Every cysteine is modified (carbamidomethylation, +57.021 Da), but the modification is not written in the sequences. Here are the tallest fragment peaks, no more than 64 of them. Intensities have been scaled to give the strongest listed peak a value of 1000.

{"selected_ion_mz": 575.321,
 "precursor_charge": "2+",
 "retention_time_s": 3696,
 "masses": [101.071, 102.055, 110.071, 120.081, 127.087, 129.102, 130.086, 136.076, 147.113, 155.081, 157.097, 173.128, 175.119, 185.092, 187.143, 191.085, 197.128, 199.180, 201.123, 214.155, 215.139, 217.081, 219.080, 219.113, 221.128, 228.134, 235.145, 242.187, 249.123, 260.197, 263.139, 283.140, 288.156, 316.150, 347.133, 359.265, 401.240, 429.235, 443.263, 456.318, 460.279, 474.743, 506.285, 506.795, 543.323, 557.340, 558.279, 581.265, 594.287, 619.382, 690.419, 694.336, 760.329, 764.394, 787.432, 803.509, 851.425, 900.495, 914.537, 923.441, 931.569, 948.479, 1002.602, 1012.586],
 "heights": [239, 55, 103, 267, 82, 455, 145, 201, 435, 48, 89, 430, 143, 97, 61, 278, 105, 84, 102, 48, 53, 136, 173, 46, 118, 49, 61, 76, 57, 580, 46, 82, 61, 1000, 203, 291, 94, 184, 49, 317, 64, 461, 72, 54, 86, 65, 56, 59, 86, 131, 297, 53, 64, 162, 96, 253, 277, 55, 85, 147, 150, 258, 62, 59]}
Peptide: M[+15.9949]AQIAYPVIK
Conf.: 99%
Modifications: oxidation on M1
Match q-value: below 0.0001
Protein match: Protein translocase subunit SecA (secA, A0A6N2WLR3)
Position in protein: 896-905
Species: Bacteroides intestinalis
Precursor neutral mass: 1148.627 Da
Residues the ladder does not order: none
Peak labels: 101.071 = imm. Q; 129.102 = y1-H2O; 130.086 = y1-NH3; 136.076 = imm. Y; 147.113 = y1; 155.081 = b2-CH4SO; 191.085 = a2; 219.080 = b2; 242.187 = y2-H2O; 260.197 = y2; 283.140 = b3-CH4SO; 359.265 = y3; 456.318 = y4; 543.323 = precursor-CH4SO 2+; 619.382 = y5; 690.419 = y6; 803.509 = y7; 914.537 = y8-NH3; 931.569 = y8; 1002.602 = y9

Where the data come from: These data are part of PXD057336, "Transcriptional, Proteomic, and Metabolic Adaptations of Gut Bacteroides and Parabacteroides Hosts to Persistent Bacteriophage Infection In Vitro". The enzyme used for digestion was trypsin. These are HCD spectra acquired on Orbitrap Exploris 480.